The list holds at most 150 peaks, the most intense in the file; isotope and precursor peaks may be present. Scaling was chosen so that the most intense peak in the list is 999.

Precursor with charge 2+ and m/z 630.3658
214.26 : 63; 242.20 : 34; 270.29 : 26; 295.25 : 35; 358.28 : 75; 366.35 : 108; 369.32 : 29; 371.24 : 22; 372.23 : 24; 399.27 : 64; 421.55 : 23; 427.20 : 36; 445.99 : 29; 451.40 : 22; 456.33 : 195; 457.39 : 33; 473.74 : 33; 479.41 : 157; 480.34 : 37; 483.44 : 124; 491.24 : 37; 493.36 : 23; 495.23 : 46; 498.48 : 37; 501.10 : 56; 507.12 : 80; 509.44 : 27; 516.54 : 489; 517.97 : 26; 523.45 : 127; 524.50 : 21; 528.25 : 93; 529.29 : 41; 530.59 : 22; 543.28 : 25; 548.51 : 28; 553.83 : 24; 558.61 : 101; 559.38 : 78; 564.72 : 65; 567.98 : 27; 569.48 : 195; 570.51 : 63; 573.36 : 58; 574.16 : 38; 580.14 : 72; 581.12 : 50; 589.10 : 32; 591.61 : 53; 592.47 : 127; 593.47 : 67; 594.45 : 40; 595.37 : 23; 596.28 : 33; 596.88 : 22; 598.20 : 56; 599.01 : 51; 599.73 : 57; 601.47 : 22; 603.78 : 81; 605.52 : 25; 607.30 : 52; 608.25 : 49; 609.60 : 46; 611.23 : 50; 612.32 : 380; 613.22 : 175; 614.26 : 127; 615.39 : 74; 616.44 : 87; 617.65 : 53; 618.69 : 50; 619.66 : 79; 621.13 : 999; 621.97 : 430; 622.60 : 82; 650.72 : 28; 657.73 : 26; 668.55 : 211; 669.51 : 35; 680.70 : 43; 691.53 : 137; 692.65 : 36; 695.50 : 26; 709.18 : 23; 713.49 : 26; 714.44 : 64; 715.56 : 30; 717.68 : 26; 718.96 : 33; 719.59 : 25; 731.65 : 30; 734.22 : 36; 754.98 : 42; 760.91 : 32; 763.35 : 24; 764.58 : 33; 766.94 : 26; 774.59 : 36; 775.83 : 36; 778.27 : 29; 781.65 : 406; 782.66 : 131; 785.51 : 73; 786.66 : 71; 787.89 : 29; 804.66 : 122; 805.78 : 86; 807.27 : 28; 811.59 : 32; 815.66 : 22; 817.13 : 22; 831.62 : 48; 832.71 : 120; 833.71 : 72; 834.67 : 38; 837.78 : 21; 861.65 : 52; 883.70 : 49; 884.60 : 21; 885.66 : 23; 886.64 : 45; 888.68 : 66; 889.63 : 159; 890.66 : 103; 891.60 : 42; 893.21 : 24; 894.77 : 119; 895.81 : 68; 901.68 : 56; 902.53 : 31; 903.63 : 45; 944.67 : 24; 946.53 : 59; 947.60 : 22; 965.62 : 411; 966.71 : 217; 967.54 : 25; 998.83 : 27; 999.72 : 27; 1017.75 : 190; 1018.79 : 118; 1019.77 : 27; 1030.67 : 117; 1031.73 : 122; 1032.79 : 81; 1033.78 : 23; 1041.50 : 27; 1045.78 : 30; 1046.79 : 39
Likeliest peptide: VEHILVIGHSR (confidence 0.99)
Elemental formula: C56H94N18O15 | Monoisotopic mass: 1258.7146 Da | Precursor mass error: +1.9 ppm | Matched intensity: 35% | Backbone bonds with an ion: 7 of 10 | Precursor neutral mass: 1258.717 Da | Stretches of unproven order: V1-E2, H9-R11
What each peak is: {"399.27": "y3", "456.33": "y4", "569.48": "y5", "668.55": "y6", "781.65": "y7", "894.77": "y8", "1031.73": "y9", "516.54": "y9^2", "366.35": "b3", "479.41": "b4", "592.47": "b5", "691.53": "b6", "804.66": "b7", "861.65": "b8", "451.40": "a4", "621.13": "precursor-H2O^2", "457.39": "y4 iso1", "480.34": "b4 iso1", "570.51": "y5 iso1", "669.51": "y6 iso1", "692.65": "b6 iso1", "782.66": "y7 iso1", "895.81": "y8 iso1", "1032.79": "y9 iso1"}

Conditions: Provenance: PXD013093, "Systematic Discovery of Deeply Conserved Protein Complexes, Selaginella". The sample material stems from Selaginella moellendorffii. Recorded for this sample: run type: fraction series; material: green tissue; extract: native protein extract, size exclusion chromatography; fraction: SEC fraction 26. Proteolysis was carried out with trypsin. Tandem mass spectra were obtained on Orbitrap Fusion Lumos. Fragment m/z values are accurate only to about 0.5.